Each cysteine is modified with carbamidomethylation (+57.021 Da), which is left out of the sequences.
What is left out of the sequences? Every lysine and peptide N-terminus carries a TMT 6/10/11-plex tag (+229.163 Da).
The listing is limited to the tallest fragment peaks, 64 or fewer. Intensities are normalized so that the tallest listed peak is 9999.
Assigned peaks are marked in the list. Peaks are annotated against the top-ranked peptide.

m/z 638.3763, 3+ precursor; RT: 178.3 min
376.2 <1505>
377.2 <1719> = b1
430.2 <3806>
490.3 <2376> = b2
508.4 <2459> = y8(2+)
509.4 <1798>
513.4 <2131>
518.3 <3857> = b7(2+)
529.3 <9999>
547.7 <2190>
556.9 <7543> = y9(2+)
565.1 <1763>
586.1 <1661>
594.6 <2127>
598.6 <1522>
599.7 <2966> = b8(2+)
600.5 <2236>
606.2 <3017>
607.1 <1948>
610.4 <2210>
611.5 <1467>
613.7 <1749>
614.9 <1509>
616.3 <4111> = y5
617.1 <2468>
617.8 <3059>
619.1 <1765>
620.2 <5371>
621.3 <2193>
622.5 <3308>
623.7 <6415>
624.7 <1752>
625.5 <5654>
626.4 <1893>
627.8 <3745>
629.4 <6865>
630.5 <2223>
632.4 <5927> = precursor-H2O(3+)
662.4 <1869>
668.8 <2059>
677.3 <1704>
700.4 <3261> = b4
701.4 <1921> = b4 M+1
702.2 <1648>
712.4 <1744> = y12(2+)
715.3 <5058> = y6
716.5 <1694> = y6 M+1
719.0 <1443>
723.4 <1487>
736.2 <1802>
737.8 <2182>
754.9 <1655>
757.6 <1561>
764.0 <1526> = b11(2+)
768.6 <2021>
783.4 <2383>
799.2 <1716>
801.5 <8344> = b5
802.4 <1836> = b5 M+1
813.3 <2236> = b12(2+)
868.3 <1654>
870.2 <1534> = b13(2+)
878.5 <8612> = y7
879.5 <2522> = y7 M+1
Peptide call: FLPITPHYVTQVIR
Conf.: 0.99
Modifications: only the fixed ones | Molecular formula: C89[13C]4H146N21[15N]O21 | Share of listed intensity explained: 38% | Cleavages seen: 11 of 13 | Taxon: Rattus norvegicus | Observed mass: 1912.107 Da | Order taken from the database: P3-I4, T10-Q11

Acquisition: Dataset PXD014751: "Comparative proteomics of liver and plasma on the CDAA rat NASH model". Organism: Rattus norvegicus. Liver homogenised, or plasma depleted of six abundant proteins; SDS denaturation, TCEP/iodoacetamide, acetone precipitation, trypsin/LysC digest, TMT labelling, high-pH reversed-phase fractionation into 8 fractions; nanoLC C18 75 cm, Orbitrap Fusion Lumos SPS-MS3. The sample: strain: Han Wistar (RjHan:WI); time: 12 weeks on diet; diet: CDAA and CSAA animals mixed in one TMT plex. The digest was prepared with trypsin. Instrument = Orbitrap Fusion Lumos; fragmentation = CID. Fragment tolerance: 0.5 m/z.